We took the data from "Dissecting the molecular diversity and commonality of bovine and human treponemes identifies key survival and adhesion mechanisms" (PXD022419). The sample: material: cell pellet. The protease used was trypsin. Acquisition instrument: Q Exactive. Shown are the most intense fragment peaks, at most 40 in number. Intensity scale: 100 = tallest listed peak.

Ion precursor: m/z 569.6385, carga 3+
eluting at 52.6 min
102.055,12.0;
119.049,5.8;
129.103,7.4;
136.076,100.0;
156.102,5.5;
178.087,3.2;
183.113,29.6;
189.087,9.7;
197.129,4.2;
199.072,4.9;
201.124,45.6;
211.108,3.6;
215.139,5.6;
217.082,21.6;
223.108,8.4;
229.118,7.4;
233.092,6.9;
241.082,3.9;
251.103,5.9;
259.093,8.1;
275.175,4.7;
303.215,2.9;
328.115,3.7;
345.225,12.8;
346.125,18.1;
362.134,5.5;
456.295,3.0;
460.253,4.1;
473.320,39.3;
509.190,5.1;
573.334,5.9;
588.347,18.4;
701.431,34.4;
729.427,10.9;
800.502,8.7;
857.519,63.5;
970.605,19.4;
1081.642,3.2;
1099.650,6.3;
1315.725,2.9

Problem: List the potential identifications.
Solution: EVYSEEIGVLDGIRK [0.99]

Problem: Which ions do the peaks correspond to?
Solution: immonium Y (136.076); y8 (857.519); a2 (201.124); y4 (473.320); y6 (701.431); int(SE) (217.082); y9 (970.605); y5 (588.347); int(SEE) (346.125); a1 (102.055); int(SE-28) (189.087); y7 (800.502); int(YS-28) (223.108); int(EE) (259.093); y1-18 (129.103); b2 (229.118); int(YS-18) (233.092); y10 (1099.650); int(YS) (251.103); int(YSEE) (509.190); int(SE-18) (199.072); int(EE-18) (241.082); int(SEE-18) (328.115); b2-18 (211.108); y10-18 (1081.642); y4-17 (456.295); y2 (303.215); y12 (1315.725)

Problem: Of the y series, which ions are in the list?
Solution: y2, y4, y5, y6, y7, y8, y9, y10 and y12.

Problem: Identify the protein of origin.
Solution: Glutaconyl-CoA decarboxylase subunit alpha (FUT82_03405, A0AAE6ITU4, Treponema phagedenis), residues 266 to 280 (shared; other genes: 1).